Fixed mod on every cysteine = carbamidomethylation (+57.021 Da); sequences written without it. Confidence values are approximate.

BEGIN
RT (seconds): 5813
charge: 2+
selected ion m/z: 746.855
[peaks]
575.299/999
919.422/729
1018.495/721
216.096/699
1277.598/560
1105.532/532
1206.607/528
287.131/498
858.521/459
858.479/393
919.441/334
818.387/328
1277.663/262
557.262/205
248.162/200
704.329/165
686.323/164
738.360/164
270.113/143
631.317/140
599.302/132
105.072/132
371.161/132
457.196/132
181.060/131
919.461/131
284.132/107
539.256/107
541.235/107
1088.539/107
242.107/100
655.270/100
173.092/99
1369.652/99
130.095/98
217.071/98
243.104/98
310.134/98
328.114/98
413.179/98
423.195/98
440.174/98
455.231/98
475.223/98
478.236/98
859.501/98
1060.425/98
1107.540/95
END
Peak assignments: internal AT at 173.09; b2 at 216.10; y2 at 248.16; b3-NH3 at 270.11; b3 at 287.13; b4-NH3 at 371.16; b5-H2O at 457.20; b5 at 475.22; b6-NH3 at 557.26; y5 at 575.30; y6-H2O at 686.32; y6 at 704.33; prec-NH3++ at 738.36; y7 at 818.39; y8 at 919.44; y9 at 1018.50; y10 at 1105.53; y11 at 1206.61; y12 at 1277.60
ID: SQATSVTNEPTETK
Conf.: very high, 99%
Other possibilities: none in contention
PTMs: none | Molecular formula: C60H101N17O27 | Theoretical neutral mass: 1491.7053 Da | Matched intensity: 60% | Bonds covered: 9 of 13 | Protein match: Cag pathogenicity island protein (cag1, A5JGK9) | Location: 98-111 | Protein's organism: Helicobacter pylori

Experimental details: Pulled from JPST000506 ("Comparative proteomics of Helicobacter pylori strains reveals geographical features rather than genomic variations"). Conditions of this sample: organism: Helicobacter pylori. Peptides were produced with trypsin as the protease.